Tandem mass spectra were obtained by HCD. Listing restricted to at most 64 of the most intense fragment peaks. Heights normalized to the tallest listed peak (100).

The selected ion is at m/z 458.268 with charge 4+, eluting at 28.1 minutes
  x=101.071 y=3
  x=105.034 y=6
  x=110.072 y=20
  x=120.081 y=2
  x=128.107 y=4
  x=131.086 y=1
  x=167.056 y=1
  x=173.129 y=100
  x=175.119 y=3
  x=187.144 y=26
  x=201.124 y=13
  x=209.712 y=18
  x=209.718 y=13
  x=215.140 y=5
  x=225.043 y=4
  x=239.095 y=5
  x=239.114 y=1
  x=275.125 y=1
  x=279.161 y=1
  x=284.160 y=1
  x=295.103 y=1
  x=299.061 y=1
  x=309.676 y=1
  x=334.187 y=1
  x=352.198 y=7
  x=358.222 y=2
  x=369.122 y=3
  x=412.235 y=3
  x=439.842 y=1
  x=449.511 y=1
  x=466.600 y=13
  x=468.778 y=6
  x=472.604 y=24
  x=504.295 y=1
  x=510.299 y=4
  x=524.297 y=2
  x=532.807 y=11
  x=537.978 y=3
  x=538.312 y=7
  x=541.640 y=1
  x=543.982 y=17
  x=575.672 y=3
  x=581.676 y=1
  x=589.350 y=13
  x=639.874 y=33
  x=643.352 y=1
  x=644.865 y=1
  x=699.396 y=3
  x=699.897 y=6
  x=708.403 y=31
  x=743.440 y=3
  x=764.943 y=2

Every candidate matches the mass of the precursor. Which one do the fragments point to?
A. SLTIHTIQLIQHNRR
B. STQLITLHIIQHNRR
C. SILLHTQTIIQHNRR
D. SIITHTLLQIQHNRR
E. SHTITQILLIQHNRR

Answer A: SLTIHTIQLIQHNRR. Count the b and y ions that match: 14 for A, 5 for B, 7 for C, 11 for D and 5 for E.

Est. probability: 99%
Marked peaks:
ion	m/z
imm Q	101.071
imm H	110.072
a2	173.129
y1	175.119
internal-LT-CO	187.144
b2	201.124
internal-LT	215.140
internal-HT	239.114
b3-H2O	284.160
internal-TIH-H2O	334.187
internal-TIH	352.198
y6++	412.235
y7++	468.778
y11+++	472.604
b9++	504.295
y12+++	510.299
y8-NH3++	524.297
y8++	532.807
y13+++	543.982
y14+++	581.676
y9++	589.350
y10++	639.874
y11-H2O++	699.396
y11++	708.403
y12++	764.943